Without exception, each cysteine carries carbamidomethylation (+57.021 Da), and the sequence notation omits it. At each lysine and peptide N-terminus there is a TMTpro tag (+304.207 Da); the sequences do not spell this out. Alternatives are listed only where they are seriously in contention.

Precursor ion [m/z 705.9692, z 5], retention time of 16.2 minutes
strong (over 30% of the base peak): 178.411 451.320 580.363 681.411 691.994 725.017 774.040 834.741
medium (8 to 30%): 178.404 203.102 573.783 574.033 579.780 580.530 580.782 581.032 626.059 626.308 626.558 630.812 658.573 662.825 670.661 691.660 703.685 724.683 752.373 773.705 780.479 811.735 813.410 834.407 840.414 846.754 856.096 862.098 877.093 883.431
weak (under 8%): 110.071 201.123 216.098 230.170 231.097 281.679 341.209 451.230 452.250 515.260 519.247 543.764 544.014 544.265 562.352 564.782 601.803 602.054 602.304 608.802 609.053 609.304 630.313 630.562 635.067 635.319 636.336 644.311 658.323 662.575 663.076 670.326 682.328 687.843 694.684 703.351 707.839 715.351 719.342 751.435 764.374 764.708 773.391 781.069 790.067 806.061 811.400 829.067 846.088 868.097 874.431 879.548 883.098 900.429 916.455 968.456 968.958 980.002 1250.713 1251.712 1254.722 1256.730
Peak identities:
451.32 y1
580.36 y2
681.41 y3
341.21 y3^2
780.48 y4
879.55 y5
452.25 b1
636.34 b3
773.39 b4
451.23 b5^2
515.26 b7^2
579.78 b8^2
707.84 b10^2
968.46 b14^2
691.66 b15^3
724.68 b16^3
773.71 b17^3
811.40 b18^3
840.41 b19^3
883.10 b20^3
562.35 y2-H2O
281.68 y2-H2O^2
110.07 imm H
691.99 b15^3 iso1
725.02 b16^3 iso1
774.04 b17^3 iso1
968.96 b14^2 iso1
Possible identities:
- M(ox)PSHQGAEQQQQQHHVFISQVVTEK (confident)
Mods: oxidation on M1
Matched intensity: 46%
Backbone bonds with an ion: 18 of 24
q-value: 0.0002
Organism: Homo sapiens
Measured neutral mass: 3524.810 Da
Stretches of unproven order: P2-S3, G6-A7, Q11-H14

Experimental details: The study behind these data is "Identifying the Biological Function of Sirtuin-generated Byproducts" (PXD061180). The sample was obtained from Homo sapiens. Recorded for this sample: strain: HCT116; material: cell lysate; extract: soluble fraction after 48-58 °C heat gradient; multiplexed treatments: water control, O-acetyl-ADP-ribose, ADP-ribose, nicotinamide, NAD, AMP (1 mM each). Digestion was done with trypsin. Fragmentation was carried out by HCD, with Orbitrap Fusion Lumos as the instrument.